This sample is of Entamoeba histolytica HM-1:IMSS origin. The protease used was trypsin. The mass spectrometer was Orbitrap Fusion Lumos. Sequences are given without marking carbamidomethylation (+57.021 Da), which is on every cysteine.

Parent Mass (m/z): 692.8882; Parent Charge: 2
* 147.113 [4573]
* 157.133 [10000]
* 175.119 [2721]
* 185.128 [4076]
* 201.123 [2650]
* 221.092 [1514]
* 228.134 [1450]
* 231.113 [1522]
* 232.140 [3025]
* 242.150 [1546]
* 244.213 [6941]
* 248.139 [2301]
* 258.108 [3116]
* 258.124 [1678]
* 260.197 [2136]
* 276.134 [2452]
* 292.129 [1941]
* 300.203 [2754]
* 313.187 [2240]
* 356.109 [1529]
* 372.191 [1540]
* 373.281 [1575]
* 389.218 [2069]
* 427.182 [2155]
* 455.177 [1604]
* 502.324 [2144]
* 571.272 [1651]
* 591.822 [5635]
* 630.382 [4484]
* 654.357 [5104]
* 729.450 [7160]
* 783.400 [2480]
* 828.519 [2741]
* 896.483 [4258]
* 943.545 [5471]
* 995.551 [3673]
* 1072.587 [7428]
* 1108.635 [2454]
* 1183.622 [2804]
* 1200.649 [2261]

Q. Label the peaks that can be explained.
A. 147.113 = y1 | 260.197 = y2 | 373.281 = y3 | 502.324 = y4 | 630.382 = y5 | 729.450 = y6 | 828.519 = y7 | 943.545 = y8 | 1072.587 = y9 | 1200.649 = y10 | 185.128 = b2 | 313.187 = b3 | 1183.622 = y10-NH3 | 591.822 = y10-H2O^2 | 157.133 = a2 | 228.134 = internal VQ | 242.150 = internal LQ | 258.108 = internal QE

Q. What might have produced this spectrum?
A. ALQEDVVQELIK (confidence 99%)

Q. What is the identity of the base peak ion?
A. That's a2 at m/z 157.133, in other words the first 2 residues (AL), charge 1+, minus CO.

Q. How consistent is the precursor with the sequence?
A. Referenced to the computed m/z of 692.8877, the error is +0.7 ppm.

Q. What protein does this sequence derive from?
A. EF-hand calcium-binding domain containing protein (EHI_016120, C4MAN5), residues 184 to 195.

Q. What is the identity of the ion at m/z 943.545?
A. The peak at m/z 943.545 is y8: the last 8 residues (DVVQELIK), charge 1+.